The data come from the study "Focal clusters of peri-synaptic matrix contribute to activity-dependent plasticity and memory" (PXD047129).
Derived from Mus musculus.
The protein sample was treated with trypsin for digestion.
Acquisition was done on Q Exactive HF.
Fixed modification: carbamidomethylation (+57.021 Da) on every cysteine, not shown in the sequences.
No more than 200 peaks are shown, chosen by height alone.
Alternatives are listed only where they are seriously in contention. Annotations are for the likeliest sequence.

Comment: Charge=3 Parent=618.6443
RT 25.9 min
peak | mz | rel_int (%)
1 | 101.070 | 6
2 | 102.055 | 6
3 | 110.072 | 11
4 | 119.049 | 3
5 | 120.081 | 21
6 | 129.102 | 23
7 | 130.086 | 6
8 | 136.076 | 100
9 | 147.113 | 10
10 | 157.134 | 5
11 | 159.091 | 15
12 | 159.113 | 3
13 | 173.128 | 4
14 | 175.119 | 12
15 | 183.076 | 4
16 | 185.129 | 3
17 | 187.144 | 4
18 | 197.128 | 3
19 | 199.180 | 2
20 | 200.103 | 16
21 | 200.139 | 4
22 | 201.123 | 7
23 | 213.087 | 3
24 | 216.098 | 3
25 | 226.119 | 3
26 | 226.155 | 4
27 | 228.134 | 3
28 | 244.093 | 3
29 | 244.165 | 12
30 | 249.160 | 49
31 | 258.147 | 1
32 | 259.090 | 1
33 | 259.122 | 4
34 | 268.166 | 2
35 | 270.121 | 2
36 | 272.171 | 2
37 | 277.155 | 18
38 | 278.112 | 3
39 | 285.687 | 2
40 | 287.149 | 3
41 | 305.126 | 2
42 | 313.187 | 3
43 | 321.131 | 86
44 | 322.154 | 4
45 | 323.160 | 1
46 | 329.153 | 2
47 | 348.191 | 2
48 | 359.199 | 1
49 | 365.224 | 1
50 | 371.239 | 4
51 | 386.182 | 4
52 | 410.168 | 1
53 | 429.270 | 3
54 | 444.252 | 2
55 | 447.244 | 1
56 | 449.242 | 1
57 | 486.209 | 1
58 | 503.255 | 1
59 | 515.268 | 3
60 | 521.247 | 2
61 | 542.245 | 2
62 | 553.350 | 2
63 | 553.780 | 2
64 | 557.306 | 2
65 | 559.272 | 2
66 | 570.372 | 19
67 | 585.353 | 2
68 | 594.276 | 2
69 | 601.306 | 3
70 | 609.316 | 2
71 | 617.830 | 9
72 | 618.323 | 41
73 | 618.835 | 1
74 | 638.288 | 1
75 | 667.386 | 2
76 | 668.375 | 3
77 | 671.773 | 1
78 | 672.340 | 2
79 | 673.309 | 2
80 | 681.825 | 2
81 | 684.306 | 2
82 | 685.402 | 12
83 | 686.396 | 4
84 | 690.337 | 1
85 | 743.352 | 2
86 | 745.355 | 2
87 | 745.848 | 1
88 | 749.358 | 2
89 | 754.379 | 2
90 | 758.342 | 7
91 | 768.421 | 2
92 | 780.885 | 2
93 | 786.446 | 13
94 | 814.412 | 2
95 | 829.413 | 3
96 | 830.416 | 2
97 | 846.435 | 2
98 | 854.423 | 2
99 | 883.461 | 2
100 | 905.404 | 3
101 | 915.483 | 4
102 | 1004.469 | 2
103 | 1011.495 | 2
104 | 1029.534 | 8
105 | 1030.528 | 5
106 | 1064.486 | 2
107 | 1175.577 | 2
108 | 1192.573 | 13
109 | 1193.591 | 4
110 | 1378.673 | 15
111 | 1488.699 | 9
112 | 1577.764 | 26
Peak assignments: 147.113 y1, 244.165 y2, 570.372 y5, 285.687 y5(2+), 685.402 y6, 786.446 y7, 915.483 y8, 1029.534 y9, 515.268 y9(2+), 1378.673 y11, 1577.764 y13, 277.155 b2, 348.191 b3, 129.102 y1-H2O, 130.086 y1-NH3, 226.155 y2-H2O, 553.350 y5-NH3, 668.375 y6-NH3, 449.242 y8-H2O(2+), 1175.577 y10-NH3, 745.355 y12-NH3(2+), 780.885 y13-NH3(2+), 249.160 a2, 157.134 LA-CO internal, 185.129 LA internal, 200.103 AQ internal, 216.098 NE-CO internal, 244.093 NE internal, 278.112 YN internal, 313.187 LAQ internal, 329.153 N[+0.9840]GR internal, 386.182 AQW internal, 101.070 imm(Q), 102.055 imm(E), 136.076 imm(Y), 159.091 imm(W)
Best match: YLAQWYNETN[+0.9840]GRIPK - 99%
Calculated mass: 1852.9108 Da | Bonds covered: 10 of 14 | Protein match: NEDD8-activating enzyme E1 regulatory subunit (Nae1, Q8VBW6) | Position in protein: 221-235 | Stretches of unproven order: Y1-L2, W5-Y6, G11-I13